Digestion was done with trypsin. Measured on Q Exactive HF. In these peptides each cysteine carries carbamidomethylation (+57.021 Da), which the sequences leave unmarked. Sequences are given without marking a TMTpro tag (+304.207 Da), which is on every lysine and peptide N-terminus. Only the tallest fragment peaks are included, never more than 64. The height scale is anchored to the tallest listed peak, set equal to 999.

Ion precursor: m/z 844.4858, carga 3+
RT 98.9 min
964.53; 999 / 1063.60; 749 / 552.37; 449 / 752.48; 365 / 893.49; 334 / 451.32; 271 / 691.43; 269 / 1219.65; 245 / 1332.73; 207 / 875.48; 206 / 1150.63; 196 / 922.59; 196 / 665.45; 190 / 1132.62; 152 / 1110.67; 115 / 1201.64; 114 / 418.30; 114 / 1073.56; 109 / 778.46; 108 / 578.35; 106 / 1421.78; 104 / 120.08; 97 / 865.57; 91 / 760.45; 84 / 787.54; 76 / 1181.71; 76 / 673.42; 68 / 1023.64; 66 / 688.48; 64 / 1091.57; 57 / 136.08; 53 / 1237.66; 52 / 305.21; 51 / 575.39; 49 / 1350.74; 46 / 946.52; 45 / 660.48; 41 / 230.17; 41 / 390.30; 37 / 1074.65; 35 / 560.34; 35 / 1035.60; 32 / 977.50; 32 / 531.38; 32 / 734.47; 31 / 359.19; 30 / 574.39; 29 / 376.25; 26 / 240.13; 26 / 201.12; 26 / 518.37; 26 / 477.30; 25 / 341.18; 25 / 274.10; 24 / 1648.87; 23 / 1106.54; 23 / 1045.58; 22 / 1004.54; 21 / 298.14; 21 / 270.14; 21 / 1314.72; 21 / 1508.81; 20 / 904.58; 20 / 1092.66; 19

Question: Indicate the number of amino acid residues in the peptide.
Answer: It contains 20 residues.

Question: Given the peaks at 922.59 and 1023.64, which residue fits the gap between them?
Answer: A residue mass of 101.05, that of threonine (T), matches the observed gap of 101.05.

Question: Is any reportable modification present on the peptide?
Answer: Yes, the peptide carries deamidation on N6.

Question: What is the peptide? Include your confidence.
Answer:
- ATTLSN(deam)AVSSLASTGLSLTK (confident, 99%)

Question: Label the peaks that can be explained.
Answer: 201.12 = internal LS, 274.10 = internal SN(deam)A, 305.21 = whole tag, 359.19 = internal SSLA, 376.25 = b1, 451.32 = y1, 477.30 = b2, 552.37 = y2, 560.34 = b3-H2O, 578.35 = b3, 665.45 = y3, 673.42 = b4-H2O, 691.43 = b4, 734.47 = y4-H2O, 752.48 = y4, 760.45 = b5-H2O, 778.46 = b5, 865.57 = y5, 875.48 = b6-H2O, 893.49 = b6, 904.58 = y6-H2O, 922.59 = y6, 946.52 = b7-H2O, 964.53 = b7, 1023.64 = y7, 1035.60 = a8, 1045.58 = b8-H2O, 1063.60 = b8, 1092.66 = y8-H2O, 1110.67 = y8, 1132.62 = b9-H2O, 1150.63 = b9, 1181.71 = y9, 1219.65 = b10-H2O, 1237.66 = b10, 1332.73 = b11-H2O, 1350.74 = b11, 1421.78 = b12, 1508.81 = b13, 1648.87 = b15-H2O

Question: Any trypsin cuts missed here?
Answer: None.

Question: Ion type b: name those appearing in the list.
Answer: b1, b2, b3, b4, b5, b6, b7, b8, b9, b10, b11, b12 and b13.